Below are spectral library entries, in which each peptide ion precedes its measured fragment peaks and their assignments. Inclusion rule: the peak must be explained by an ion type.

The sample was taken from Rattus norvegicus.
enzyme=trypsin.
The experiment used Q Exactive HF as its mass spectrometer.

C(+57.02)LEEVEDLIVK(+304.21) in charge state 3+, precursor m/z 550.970
- 229.1184: 36 = EV internal
- 245.0769: 48 = ED internal
- 246.1271: 144 = a2
- 259.0926: 80 = EE internal
- 274.1198: 212 = b2
- 305.2146: 96 = whole tag
- 340.1507: 64 = EEV-H2O internal
- 344.1454: 56 = VED internal
- 358.1612: 79 = EEV internal
- 372.1761: 45 = LEE internal
- 403.1648: 187 = b3
- 451.3201: 999 = y1
- 532.2061: 350 = b4
- 613.2636: 44 = b5-H2O
- 631.2758: 60 = b5
- 663.4731: 128 = y3
- 875.3447: 38 = b7
Chance of being right: 0.99

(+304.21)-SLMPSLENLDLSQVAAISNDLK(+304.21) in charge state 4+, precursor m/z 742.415
- 201.1234: 56 = SL internal
- 216.0980: 58 = SQ internal
- 228.1344: 50 = NL internal
- 317.1094: 64 = SND internal
- 343.1613: 40 = NLD internal
- 392.2467: 57 = b1
- 427.2190: 78 = PSLE internal
- 451.3202: 515 = y1
- 505.3309: 280 = b2
- 541.2626: 59 = PSLEN internal
- 564.4043: 289 = y2
- 608.3766: 64 = a3
- 636.3715: 999 = b3
- 679.4316: 152 = y3
- 793.4744: 160 = y4
- 802.4449: 298 = b5-H2O
- 820.4562: 274 = b5
- 863.4807: 83 = y5-NH3
- 880.5063: 398 = y5
- 915.5296: 96 = b6-H2O
- 933.5402: 187 = b6
- 993.5908: 102 = y6
- 1062.5833: 182 = b7
- 1064.6302: 85 = y7
- 1135.6659: 108 = y8
- 1176.6252: 107 = b8
- 1289.7102: 201 = b9
- 1387.7139: 73 = b10-NH3
- 1404.7366: 81 = b10
- 1517.8214: 51 = b11
- 1813.9573: 40 = b14-H2O
Chance of being right: 0.99

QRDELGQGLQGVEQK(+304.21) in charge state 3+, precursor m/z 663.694
- 186.0873: 136 = GQ internal
- 305.2146: 204 = whole tag
- 433.7096: 63 = b8-H2O^2
- 451.3201: 798 = y1
- 529.2366: 136 = b4
- 562.3516: 293 = y2-NH3
- 579.3789: 415 = y2
- 642.3207: 166 = b5
- 690.4103: 201 = y3-H2O
- 699.3424: 199 = b6
- 708.4216: 726 = y3
- 799.4054: 107 = a7
- 807.4889: 105 = y4
- 810.3739: 69 = b7-NH3
- 827.4004: 331 = b7
- 856.4269: 169 = a8
- 864.5110: 380 = y5
- 867.3967: 214 = b8-NH3
- 884.4218: 999 = b8
- 969.5118: 467 = a9
- 975.5454: 80 = y6-NH3
- 980.4808: 60 = b9-NH3
- 992.5715: 58 = y6
- 997.5069: 450 = b9
- 1097.5712: 137 = a10
- 1107.5547: 58 = b10-H2O
- 1125.5656: 161 = b10
- 1154.5919: 119 = a11
- 1164.5673: 143 = b11-H2O
- 1182.5867: 445 = b11
Chance of being right: 0.99